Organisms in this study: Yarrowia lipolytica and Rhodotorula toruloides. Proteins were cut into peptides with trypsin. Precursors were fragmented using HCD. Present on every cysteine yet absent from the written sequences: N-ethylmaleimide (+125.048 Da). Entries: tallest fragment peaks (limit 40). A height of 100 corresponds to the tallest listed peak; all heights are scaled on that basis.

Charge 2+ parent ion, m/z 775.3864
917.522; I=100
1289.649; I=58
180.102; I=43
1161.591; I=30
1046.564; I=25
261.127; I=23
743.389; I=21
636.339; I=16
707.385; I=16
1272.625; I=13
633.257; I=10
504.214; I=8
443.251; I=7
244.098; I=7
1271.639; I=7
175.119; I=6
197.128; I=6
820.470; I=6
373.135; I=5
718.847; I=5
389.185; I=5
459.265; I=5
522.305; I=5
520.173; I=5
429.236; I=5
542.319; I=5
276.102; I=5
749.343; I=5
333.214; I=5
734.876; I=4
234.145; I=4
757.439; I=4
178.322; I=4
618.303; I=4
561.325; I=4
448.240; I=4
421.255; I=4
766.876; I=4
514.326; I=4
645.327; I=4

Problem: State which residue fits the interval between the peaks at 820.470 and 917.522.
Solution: The residue matching the gap of 97.052 is proline (P), residue mass 97.053.

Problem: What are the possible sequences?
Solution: LM[Oxidation]QDEPLANTFVR (99%)

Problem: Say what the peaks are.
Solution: 175.119 (y1+) | 421.255 (y3+) | 522.305 (y4+) | 707.385 (y6+) | 820.470 (y7+) | 917.522 (y8+) | 459.265 (y8++) | 1046.564 (y9+) | 1161.591 (y10+) | 1289.649 (y11+) | 645.327 (y11++) | 718.847 (y12++) | 261.127 (b2+) | 389.185 (b3+) | 504.214 (b4+) | 633.257 (b5+) | 1271.639 (y11-H2O+) | 1272.625 (y11-NH3+) | 197.128 (b2-CH4SO+) | 743.389 (precursor-CH4SO++) | 766.876 (precursor-NH3++) | 276.102 (int. M[Oxidation]Q) | 373.135 (int. QDE) | 520.173 (int. M[Oxidation]QDE)

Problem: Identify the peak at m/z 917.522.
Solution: For m/z 917.522, the assignment is y8+: the last 8 residues (PLANTFVR), charge 1+.